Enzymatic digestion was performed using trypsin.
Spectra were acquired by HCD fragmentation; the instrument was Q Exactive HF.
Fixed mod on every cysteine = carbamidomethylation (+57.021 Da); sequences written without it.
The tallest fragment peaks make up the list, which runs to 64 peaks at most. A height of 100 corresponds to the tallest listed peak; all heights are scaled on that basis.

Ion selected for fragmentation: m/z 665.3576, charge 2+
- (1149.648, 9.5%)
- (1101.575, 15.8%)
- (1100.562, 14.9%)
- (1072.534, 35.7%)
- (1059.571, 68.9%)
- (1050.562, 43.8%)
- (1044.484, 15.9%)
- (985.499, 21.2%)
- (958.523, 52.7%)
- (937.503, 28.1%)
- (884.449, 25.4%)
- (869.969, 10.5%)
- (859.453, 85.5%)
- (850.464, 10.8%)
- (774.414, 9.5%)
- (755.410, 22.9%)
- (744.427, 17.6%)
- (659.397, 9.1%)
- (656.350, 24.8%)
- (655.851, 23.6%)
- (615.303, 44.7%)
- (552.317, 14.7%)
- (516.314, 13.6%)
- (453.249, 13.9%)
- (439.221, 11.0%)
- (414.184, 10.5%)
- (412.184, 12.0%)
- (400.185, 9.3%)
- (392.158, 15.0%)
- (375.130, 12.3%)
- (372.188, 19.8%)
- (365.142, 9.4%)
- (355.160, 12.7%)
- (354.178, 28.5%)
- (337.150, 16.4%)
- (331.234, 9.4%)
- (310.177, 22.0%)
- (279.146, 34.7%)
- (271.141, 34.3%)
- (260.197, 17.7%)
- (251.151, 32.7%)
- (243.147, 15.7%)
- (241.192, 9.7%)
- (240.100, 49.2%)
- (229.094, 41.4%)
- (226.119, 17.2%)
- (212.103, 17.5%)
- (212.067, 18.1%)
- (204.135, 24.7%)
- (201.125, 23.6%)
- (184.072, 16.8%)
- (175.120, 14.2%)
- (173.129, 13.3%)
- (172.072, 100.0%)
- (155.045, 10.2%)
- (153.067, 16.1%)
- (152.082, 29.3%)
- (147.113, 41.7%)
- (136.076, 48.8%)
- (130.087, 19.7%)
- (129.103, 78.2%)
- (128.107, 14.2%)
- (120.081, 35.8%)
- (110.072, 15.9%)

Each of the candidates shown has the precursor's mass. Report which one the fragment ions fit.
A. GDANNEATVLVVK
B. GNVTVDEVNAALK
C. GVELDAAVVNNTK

B, peptide GNVTVDEVNAALK. Per candidate, the matched b and y ions number 1 for A, 11 for B and 1 for C.

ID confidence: 99%
Interpreted peaks:
mz,ion
129.103,y1-H2O
130.087,y1-NH3
147.113,y1
155.045,b2-NH3
172.072,b2
243.147,a3
260.197,y2
271.141,b3
331.234,y3
354.178,b4-H2O
355.160,b4-NH3
372.188,b4
453.249,b5-H2O
516.314,y5
656.350,precursor-H2O++
744.427,y7
859.453,y8
958.523,y9
1059.571,y10